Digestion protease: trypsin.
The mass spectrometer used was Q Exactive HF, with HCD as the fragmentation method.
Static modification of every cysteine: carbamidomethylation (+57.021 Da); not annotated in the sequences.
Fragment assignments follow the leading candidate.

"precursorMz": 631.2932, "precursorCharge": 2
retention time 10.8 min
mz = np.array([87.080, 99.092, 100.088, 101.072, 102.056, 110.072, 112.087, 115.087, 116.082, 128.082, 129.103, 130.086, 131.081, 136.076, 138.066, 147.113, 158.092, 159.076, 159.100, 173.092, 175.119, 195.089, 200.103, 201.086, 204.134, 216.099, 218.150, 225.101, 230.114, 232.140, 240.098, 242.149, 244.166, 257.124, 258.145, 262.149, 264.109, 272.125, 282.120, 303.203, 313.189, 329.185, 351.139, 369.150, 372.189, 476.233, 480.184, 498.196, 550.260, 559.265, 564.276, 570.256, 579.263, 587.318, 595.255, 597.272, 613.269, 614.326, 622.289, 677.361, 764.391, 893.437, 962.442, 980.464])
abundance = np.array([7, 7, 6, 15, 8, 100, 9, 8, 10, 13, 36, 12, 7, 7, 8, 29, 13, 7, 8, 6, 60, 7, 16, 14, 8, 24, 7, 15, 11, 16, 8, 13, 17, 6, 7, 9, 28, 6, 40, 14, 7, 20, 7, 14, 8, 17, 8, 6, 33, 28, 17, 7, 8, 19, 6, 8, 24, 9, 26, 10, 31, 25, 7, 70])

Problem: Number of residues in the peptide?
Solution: Its length is 12 residues.

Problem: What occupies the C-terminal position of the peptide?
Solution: Arginine (R).

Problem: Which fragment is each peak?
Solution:
  175.119 y1 +R
  262.149 y2 +S
  564.276 y5 +SNT
  677.361 y6 +L
  764.391 y7 +S
  893.437 y8 +E
  980.464 y9 +S
  559.265 y10^2+ +H
  282.120 b3 +SGH
  369.150 b4 +S
  498.196 b5 +E
  158.092 y1-NH3
  962.442 y9-H2O
  550.260 y10-H2O^2+
  579.263 y11-NH3^2+
  264.109 b3-H2O
  351.139 b4-H2O
  480.184 b5-H2O
  622.289 precursor-H2O^2+
  195.089 int(GH)
  216.099 int(NT)
  102.056 Imm-E
  110.072 Imm-H
  112.087 Imm-R-NH3

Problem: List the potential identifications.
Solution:
1) SGHSESLSNTSR - 0.99